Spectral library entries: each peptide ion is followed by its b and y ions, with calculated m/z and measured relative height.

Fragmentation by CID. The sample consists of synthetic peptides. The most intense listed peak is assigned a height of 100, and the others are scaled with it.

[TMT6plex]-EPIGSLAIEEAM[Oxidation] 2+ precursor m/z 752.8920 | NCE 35
237.090(13%) y(2)
359.213(27%) b(1)
366.133(10%) y(3)
456.266(2%) b(2)
495.176(30%) y(4)
569.350(25%) b(3)
608.260(17%) y(5)
626.371(5%) b(4)
679.297(15%) y(6)
713.403(8%) b(5)
792.381(5%) y(7)
826.487(23%) b(6)
879.413(2%) y(8)
897.524(35%) b(7)
936.434(19%) y(9)
1010.608(100%) b(8)
1139.651(39%) b(9)
1146.571(31%) y(11)
1268.694(36%) b(10)
1339.731(31%) b(11)

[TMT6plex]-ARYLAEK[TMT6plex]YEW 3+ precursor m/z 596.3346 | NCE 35
205.097(12%) y(1)
229.158(18%) b(2)^2
301.207(6%) b(1)
310.690(12%) b(3)^2
367.232(18%) b(4)^2
402.750(12%) b(5)^2
457.308(6%) b(2)
467.271(76%) b(6)^2
584.316(12%) y(7)^2
645.900(35%) b(7)^2
727.432(41%) b(8)^2
743.898(6%) y(9)^2
791.953(100%) b(9)^2
854.461(35%) y(4)
933.536(6%) b(6)
983.504(12%) y(5)
1054.541(18%) y(6)

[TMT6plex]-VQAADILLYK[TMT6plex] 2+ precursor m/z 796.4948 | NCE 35
329.239(21%) b(1)
376.276(34%) y(1)
457.297(26%) b(2)
528.334(21%) b(3)
539.339(47%) y(2)
599.371(18%) b(4)
652.423(34%) y(3)
714.398(100%) b(5)
765.507(47%) y(4)
827.482(42%) b(6)
878.591(76%) y(5)
940.567(45%) b(7)
993.618(18%) y(6)
1053.651(37%) b(8)
1064.655(24%) y(7)
1135.692(21%) y(8)
1216.714(18%) b(9)
1263.751(34%) y(9)

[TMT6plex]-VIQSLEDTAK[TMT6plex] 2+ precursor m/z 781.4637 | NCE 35
329.239(37%) b(1)
376.276(36%) y(1)
442.323(28%) b(2)
447.313(12%) y(2)
548.361(99%) y(3)
570.381(33%) b(3)
657.413(21%) b(4)
663.387(29%) y(4)
770.497(13%) b(5)
792.430(21%) y(5)
899.540(26%) b(6)
905.514(20%) y(6)
992.546(43%) y(7)
1014.567(100%) b(7)
1115.615(11%) b(8)
1120.605(23%) y(8)
1186.652(13%) b(9)
1233.689(52%) y(9)

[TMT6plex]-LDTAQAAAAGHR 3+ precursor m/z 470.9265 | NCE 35
156.593(2%) y(2)^2
175.119(17%) y(1)
220.622(5%) y(4)^2
256.140(12%) y(5)^2
291.659(17%) y(6)^2
312.178(9%) y(2)
327.178(21%) y(7)^2
343.254(5%) b(1)
369.199(64%) y(3)
391.207(10%) y(8)^2
426.725(5%) y(9)^2
440.236(72%) y(4)
458.281(14%) b(2)
477.249(7%) y(10)^2
511.274(100%) y(5)
534.763(2%) y(11)^2
559.329(28%) b(3)
582.311(67%) y(6)
618.830(16%) b(11)^2
630.366(53%) b(4)
653.348(48%) y(7)
758.425(36%) b(5)
781.406(3%) y(8)
829.462(14%) b(6)
900.499(5%) b(7)

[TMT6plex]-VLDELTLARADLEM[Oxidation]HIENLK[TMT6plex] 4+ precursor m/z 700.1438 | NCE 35
376.276(17%) y(1)
377.213(4%) y(7)^3
489.360(12%) y(2)
491.798(6%) y(6)^2
557.350(12%) b(3)
565.315(15%) y(7)^2
603.403(27%) y(3)
620.877(12%) b(9)^2
633.350(2%) y(14)^3
651.682(35%) b(15)^3
656.395(2%) b(10)^2
686.392(21%) b(4)
689.377(15%) b(16)^3
704.728(6%) y(16)^3
713.909(12%) b(11)^2
732.445(100%) y(4)
743.892(4%) y(10)^2
747.742(13%) y(17)^3
770.451(31%) b(12)^2
779.411(2%) y(11)^2
799.476(6%) b(5)
823.779(4%) y(19)^3
834.972(62%) b(13)^2
845.529(13%) y(5)
900.524(2%) b(6)
908.490(48%) b(14)^2
977.019(17%) b(15)^2

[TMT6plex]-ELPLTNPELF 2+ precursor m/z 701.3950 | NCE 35
279.170(2%) y(2)
472.297(5%) b(2)
505.266(23%) y(4)
619.309(100%) y(5)
682.434(5%) b(4)
720.356(2%) y(6)
783.481(7%) b(5)
897.524(44%) b(6)
930.493(3%) y(8)
1123.620(6%) b(8)

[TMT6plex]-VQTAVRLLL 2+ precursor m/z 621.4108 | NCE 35
245.186(3%) y(2)
329.239(27%) b(1)
442.779(66%) b(6)^2
457.297(19%) b(2)
499.321(35%) b(7)^2
514.371(9%) y(4)
555.863(100%) b(8)^2
558.345(15%) b(3)
629.382(31%) b(4)
684.477(10%) y(6)
728.450(22%) b(5)
785.524(23%) y(7)
913.583(62%) y(8)
997.636(2%) b(7)

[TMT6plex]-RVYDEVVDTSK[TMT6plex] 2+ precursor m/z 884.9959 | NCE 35
376.276(9%) y(1)
386.271(4%) b(1)
463.308(6%) y(2)
485.340(2%) b(2)
564.355(76%) y(3)
603.322(3%) b(8)^2
648.403(4%) b(3)
679.382(11%) y(4)
763.430(100%) b(4)
778.451(6%) y(5)
877.519(8%) y(6)
892.473(5%) b(5)
991.541(4%) b(6)
1006.562(75%) y(7)
1090.609(7%) b(7)
1121.589(5%) y(8)
1205.636(77%) b(8)
1284.652(3%) y(9)
1306.684(2%) b(9)
1383.720(6%) y(10)
1393.716(2%) b(10)

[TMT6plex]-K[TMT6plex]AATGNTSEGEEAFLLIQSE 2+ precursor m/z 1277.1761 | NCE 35
587.428(3%) b(1)
658.465(2%) b(2)
688.383(2%) b(10)^2
729.502(2%) b(3)
752.904(9%) b(11)^2
817.425(17%) b(12)^2
830.550(3%) b(4)
852.944(46%) b(13)^2
887.571(1%) b(5)
926.478(48%) b(14)^2
983.020(100%) b(15)^2
1001.614(3%) b(6)
1039.562(85%) b(16)^2
1096.104(27%) b(17)^2
1102.662(3%) b(7)
1160.133(18%) b(18)^2
1189.694(3%) b(8)
1203.650(7%) b(19)^2
1318.737(7%) b(9)
1375.758(1%) b(10)
1504.801(5%) b(11)
1633.843(5%) b(12)
1704.880(6%) b(13)
1851.949(5%) b(14)
1965.033(5%) b(15)

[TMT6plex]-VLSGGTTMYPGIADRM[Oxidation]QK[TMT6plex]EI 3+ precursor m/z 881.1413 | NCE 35
525.302(33%) y(6)^2
845.493(67%) b(7)
1139.597(33%) b(9)
1157.093(100%) y(19)^2
1592.819(33%) b(14)